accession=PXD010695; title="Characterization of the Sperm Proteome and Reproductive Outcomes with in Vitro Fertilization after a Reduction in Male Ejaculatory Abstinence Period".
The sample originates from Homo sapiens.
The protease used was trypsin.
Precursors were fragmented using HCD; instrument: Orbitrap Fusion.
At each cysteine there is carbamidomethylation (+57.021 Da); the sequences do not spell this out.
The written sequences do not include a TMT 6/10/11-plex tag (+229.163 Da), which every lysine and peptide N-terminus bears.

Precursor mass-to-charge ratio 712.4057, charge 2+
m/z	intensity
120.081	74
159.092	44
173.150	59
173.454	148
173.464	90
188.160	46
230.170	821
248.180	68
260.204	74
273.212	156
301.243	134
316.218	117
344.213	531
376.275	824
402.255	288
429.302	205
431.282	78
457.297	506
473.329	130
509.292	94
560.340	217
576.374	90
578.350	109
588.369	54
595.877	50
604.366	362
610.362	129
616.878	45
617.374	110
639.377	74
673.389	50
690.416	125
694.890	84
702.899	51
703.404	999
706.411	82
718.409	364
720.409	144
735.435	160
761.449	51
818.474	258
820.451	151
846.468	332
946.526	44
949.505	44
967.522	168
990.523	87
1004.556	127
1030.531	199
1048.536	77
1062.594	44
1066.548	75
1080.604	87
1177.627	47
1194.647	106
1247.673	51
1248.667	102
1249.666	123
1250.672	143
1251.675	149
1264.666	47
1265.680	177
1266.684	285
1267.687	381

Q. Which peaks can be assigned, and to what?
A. 706.411 -> y5, 820.451 -> y6, 967.522 -> y7, 1080.604 -> y8, 344.213 -> b1, 457.297 -> b2, 604.366 -> b3, 718.409 -> b4, 946.526 -> b6, 1249.666 -> b8, 949.505 -> y7-H2O, 1062.594 -> y8-H2O, 316.218 -> a1, 429.302 -> a2, 576.374 -> a3, 690.416 -> a4, 703.404 -> p-H2O++, 120.081 -> immonium F, 230.170 -> tag ion, 1250.672 -> b8 isotope, 1251.675 -> b8 2nd isotope

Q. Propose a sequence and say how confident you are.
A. NLFNLDRFR
Certainty: very likely, 95%